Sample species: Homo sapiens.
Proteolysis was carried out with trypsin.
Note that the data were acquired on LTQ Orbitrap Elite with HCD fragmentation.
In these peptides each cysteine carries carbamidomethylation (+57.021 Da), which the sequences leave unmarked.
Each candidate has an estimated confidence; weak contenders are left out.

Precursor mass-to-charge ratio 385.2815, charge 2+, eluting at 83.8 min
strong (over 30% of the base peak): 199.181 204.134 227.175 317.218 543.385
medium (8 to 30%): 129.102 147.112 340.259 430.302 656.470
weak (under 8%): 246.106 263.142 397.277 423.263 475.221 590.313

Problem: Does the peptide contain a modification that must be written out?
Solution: No modifications to list.

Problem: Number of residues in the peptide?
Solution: It contains 7 residues.

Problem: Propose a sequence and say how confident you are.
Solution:
#1 IILLLGK: 99%

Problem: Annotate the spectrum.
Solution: y1-18 = 129.102 | y1 = 147.112 | a2 = 199.181 | y2 = 204.134 | b2 = 227.175 | y3 = 317.218 | b3 = 340.259 | LLLG internal = 397.277 | y4 = 430.302 | y5 = 543.385 | y6 = 656.470

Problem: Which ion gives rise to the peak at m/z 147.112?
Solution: The peak at m/z 147.112 is assigned to y1, which represents the last residue (K), charge 1+.